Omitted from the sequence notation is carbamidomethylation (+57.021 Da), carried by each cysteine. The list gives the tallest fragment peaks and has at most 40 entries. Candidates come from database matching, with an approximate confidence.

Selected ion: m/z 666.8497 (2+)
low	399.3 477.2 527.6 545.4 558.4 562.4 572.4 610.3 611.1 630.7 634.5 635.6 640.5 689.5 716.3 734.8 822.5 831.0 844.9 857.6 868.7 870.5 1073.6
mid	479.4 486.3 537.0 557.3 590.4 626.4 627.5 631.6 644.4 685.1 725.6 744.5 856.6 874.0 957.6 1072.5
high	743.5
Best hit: LFDTLVSASHSR [99%]
Molecular formula: C58H93N17O19
Calculated mass: 1331.6834 Da
Share of listed intensity explained: 71%
Cleavages seen: 9 of 11
Measured neutral mass: 1331.685 Da
Stretches of unproven order: H10-R12
Labelled peaks:
- y3, 399.3
- y4, 486.3
- y5, 557.3
- y6, 644.4
- y7, 743.5
- y8, 856.6
- y9, 957.6
- y9++, 479.4
- y10, 1072.5
- y10++, 537.0
- y11++, 610.3
- b4, 477.2
- b5, 590.4
- b6, 689.5
- y6-H2O, 626.4
- b5-H2O, 572.4
- a5, 562.4
- y5 isotope, 558.4
- y7 isotope, 744.5
- y8 isotope, 857.6
- y10 isotope, 1073.6

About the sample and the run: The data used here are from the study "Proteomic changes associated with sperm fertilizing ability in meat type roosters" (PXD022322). Organism: Gallus gallus. Recorded for this sample: material: spermatozoa. Proteins were proteolysed with trypsin. Instrument: LTQ Orbitrap Velos. Fragment tolerance: 0.5 m/z.